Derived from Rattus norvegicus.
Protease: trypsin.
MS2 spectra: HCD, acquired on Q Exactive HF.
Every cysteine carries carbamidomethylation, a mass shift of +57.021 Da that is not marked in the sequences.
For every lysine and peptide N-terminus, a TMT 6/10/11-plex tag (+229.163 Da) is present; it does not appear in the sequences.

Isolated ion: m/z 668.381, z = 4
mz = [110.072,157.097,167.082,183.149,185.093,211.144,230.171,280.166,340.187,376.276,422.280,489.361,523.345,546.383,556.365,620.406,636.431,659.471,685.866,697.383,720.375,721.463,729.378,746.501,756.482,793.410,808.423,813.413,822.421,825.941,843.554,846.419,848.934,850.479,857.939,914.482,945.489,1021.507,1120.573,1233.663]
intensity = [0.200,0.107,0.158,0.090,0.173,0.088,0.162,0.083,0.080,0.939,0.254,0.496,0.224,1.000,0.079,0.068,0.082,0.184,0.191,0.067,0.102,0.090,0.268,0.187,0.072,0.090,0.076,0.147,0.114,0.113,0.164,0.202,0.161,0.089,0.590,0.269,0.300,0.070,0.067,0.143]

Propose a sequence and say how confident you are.
1. M[Oxidation]LISSEDVLHSWAIPSLGLK (very strong)

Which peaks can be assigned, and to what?
110.072: imm H
157.097: int PS-CO
167.082: int PS-H2O
183.149: int IP-CO
185.093: int PS
211.144: int IP
230.171: whole tag
376.276: y1
422.280: y6 2+
489.361: y2
546.383: y3
659.471: y4
685.866: b10 2+
720.375: b11-H2O 2+
729.378: b11 2+
746.501: y5
813.413: b12-H2O 2+
822.421: b12 2+
843.554: y6
848.934: b13-H2O 2+
857.939: b13 2+
914.482: b14 2+
1021.507: b7
1120.573: b8
1233.663: b9

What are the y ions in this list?
y1, y2, y3, y4, y5 and y6.

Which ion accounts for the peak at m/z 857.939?
m/z 857.939 is due to b13 2+, that is, the first 13 residues (MLISSEDVLHSWA), charge 2+.

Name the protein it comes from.
Cytochrome c oxidase subunit 2 (Mt-co2, Q5UAJ6), residues 152 to 171.

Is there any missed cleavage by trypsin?
None were missed.